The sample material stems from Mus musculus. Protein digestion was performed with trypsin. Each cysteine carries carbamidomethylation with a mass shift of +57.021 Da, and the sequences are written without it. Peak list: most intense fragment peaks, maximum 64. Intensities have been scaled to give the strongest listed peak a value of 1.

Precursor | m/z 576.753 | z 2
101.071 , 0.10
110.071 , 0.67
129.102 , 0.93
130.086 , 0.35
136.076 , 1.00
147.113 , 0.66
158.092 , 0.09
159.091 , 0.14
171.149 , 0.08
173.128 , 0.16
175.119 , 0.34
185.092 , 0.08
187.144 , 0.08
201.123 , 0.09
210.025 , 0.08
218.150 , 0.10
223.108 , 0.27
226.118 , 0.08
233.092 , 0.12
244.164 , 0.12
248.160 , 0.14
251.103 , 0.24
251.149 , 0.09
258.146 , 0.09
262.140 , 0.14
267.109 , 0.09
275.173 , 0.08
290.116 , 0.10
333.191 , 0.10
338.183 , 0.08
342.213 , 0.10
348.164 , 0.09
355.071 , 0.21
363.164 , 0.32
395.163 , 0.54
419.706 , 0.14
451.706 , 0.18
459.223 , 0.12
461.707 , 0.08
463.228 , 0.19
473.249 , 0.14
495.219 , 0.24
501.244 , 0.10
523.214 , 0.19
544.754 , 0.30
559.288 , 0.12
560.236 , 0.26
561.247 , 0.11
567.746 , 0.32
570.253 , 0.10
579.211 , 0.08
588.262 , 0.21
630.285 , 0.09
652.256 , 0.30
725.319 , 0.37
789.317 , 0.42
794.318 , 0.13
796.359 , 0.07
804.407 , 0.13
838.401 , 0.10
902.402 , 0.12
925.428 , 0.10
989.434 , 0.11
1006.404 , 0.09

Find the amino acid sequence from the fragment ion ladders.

From precursor m/z 576.753 and charge 2+, the neutral mass comes to 1151.491 Da.

Reading from the C-terminal end, the y series starts at water plus a proton (19.018):
y1 147.113: +128.095 = K
y2 262.140: +115.027 = D
y4 523.214: +261.074 = perhaps C(+57.02) + T, or M(+15.99) + N (order unknown)
y5 652.256: +129.042 = E
y6 789.317: +137.061 = H
y7 902.402: +113.085 = L/I
y8 989.434: +87.032 = S
The whole peptide (MH+) lies 163.06 above the last y ion, matching Y

b ions: N-terminus first, starting mass one proton (1.007):
b2 251.103: +250.096 = perhaps S + Y (order unknown)
b4 501.244: +250.141 = perhaps H + L/I (order unknown)
b5 630.285: +129.041 = E

What the steps support is YSLHE[261.074]DK; they leave the rest open. Leu and Ile weigh the same, so both are written L.

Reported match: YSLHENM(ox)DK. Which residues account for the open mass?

The gap of 261.074 is NM(ox), calculated 261.078.
The whole peptide comes to 1151.492 Da, against 1151.491 measured.

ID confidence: almost certain, 99%
Interpreted peaks:
- 110.071: Imm-H
- 129.102: y1-H2O
- 130.086: y1-NH3
- 136.076: Imm-Y
- 147.113: y1
- 173.128: int(SL-CO)
- 201.123: int(SL)
- 223.108: a2
- 233.092: b2-H2O
- 251.103: b2
- 251.149: int(LH)
- 262.140: y2
- 267.109: int(HE)
- 338.183: int(SLH)
- 363.164: y6-CH4SO 2+
- 395.163: y6 2+
- 419.706: y7-CH4SO 2+
- 451.706: y7 2+
- 459.223: y4-CH4SO
- 473.249: a4
- 495.219: y8 2+
- 501.244: b4
- 523.214: y4
- 544.754: p-CH4SO 2+
- 567.746: p-H2O 2+
- 588.262: y5-CH4SO
- 630.285: b5
- 652.256: y5
- 725.319: y6-CH4SO
- 789.317: y6
- 838.401: y7-CH4SO
- 902.402: y7
- 989.434: y8